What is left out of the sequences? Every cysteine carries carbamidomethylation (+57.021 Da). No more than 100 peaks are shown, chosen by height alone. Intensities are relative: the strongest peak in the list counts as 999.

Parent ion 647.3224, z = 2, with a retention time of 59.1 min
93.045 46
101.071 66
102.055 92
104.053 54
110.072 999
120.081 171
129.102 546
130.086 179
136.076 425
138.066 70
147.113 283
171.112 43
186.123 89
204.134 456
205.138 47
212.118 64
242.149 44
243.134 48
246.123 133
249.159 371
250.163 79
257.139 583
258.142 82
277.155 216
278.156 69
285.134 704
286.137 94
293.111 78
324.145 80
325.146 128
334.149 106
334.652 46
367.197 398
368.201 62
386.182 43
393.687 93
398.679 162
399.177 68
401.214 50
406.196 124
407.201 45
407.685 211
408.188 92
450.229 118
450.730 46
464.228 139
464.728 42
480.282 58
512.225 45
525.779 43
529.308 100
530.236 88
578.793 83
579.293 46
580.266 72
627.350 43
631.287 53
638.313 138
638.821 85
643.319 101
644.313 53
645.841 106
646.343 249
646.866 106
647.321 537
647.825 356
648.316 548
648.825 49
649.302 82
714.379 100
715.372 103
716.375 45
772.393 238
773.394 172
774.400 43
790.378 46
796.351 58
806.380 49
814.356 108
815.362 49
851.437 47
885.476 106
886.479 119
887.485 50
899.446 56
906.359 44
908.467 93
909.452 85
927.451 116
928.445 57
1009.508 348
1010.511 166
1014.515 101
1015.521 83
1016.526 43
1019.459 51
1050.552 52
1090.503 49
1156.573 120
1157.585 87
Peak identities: 147.113 y1+ +K, 204.134 y2+ +G, 367.197 y3+ +Y, 480.282 y4+ +I, 627.350 y5+ +F, 714.379 y6+ +S, 851.437 y7+ +H, 908.467 y8+ +G, 1009.508 y9+ +T, 1156.573 y10+ +F, 578.793 y10++, 285.134 b2+ +HF, 386.182 b3+ +T, 580.266 b5+ +GH, 334.149 b6++ +S, 814.356 b7+ +F, 407.685 b7++, 927.451 b8+ +I, 464.228 b8++, 1090.503 b9+ +Y, 129.102 y1-H2O+, 130.086 y1-NH3+, 186.123 y2-H2O+, 325.146 b6-H2O++, 796.351 b7-H2O+, 398.679 b7-H2O++, 909.452 b8-H2O+, 257.139 a2+, 899.446 a8+, 638.313 prec-H2O++, 647.321 prec++, 249.159 int(IY-CO), 277.155 int(IY), 110.072 imm(H), 120.081 imm(F), 136.076 imm(Y), 205.138 y2+ isotope, 250.163 int(IY-CO) isotope, 258.142 a2+ isotope, 278.156 int(IY) isotope, 286.137 b2+ isotope, 334.652 b6++ isotope, 368.201 y3+ isotope, 399.177 b7-H2O++ isotope, 408.188 b7++ isotope, 464.728 b8++ isotope, 579.293 y10++ isotope, 647.825 prec++ isotope, 815.362 b7+ isotope, 1010.511 y9+ isotope, 1157.585 y10+ isotope
ID: HFTGHSFIYGK
Probability: 99%
Modified residues: none
Molecular formula: C62H84N16O15
Precursor mass error: +0.0 ppm

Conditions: The sample was sourced from Homo sapiens. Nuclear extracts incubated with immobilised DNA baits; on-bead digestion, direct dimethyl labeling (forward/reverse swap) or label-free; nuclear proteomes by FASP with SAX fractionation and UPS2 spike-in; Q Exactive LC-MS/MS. Sample conditions: material: peripheral blood mononuclear cell nuclear extract; treatment: none (nuclear proteome); extract: nuclear extract, FASP digest; method: label-free, SAX fractionation; fraction: SAX pH 8. Which fragmentation method? HCD.